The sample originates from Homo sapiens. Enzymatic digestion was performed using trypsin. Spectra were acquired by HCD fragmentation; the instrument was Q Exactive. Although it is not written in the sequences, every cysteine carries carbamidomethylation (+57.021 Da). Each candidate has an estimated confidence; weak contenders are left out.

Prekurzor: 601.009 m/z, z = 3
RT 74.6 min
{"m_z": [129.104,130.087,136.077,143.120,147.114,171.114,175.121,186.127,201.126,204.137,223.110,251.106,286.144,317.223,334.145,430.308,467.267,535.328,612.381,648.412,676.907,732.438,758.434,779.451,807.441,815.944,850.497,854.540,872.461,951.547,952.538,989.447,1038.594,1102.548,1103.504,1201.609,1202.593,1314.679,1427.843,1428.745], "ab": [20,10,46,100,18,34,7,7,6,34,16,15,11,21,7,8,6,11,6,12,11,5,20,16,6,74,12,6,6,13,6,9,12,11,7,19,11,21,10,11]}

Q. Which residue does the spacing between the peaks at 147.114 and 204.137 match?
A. Gap: 57.023 | Match: glycine (G) | Residue mass: 57.021

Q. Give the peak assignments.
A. y1 at 147.114 | y2 at 204.137 | y3 at 317.223 | y4 at 430.308 | y8 at 854.540 | y11++ at 612.381 | y12++ at 676.907 | y13++ at 758.434 | y14++ at 815.944 | b2 at 171.114 | b3 at 286.144 | y1-H2O at 129.104 | y1-NH3 at 130.087 | y2-H2O at 186.127 | y14-NH3++ at 807.441 | a2 at 143.120 | immonium Y at 136.077

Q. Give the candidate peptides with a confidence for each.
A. AVDYENVRPDIVLLGK 0.99

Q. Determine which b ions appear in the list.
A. b2 and b3.

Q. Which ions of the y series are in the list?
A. y1, y2, y3, y4, y8, y11, y12, y13 and y14.